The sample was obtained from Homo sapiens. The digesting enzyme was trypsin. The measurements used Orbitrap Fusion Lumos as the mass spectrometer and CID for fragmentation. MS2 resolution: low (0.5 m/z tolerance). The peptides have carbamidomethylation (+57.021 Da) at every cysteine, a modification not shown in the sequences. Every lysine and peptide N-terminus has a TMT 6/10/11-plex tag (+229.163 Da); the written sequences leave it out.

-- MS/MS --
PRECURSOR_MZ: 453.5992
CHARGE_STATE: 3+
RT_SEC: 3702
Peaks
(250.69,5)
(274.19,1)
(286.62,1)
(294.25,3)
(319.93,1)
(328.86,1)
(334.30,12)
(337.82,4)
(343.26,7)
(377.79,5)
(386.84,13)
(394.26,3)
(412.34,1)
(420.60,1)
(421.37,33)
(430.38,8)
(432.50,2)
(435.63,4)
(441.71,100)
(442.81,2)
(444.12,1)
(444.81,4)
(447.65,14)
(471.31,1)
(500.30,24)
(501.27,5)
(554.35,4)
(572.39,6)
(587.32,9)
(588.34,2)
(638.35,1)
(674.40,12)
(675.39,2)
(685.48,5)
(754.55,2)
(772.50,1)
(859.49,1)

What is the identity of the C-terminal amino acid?
Arginine, i.e. R.

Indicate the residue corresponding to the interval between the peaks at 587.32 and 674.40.
The difference is 87.08, which corresponds to serine (S), residue mass 87.03.

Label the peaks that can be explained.
y4	500.30
y4++	250.69
y5 +S	587.32
y5++	294.25
y6 +S	674.40
y6++	337.82
y7++ +L	394.26
y8++ +T	444.81
b4	572.39
b5 +L	685.48
b5++	343.26
b6 +S	772.50
b6++	386.84
b7 +S	859.49
b7++	430.38
b4-H2O	554.35
b5-H2O++	334.30
b6-H2O++	377.79
b7-H2O++	421.37
precursor-H2O+++	447.65
y5 isotope	588.34
y6 isotope	675.39

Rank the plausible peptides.
GALTLSSPEVR 99%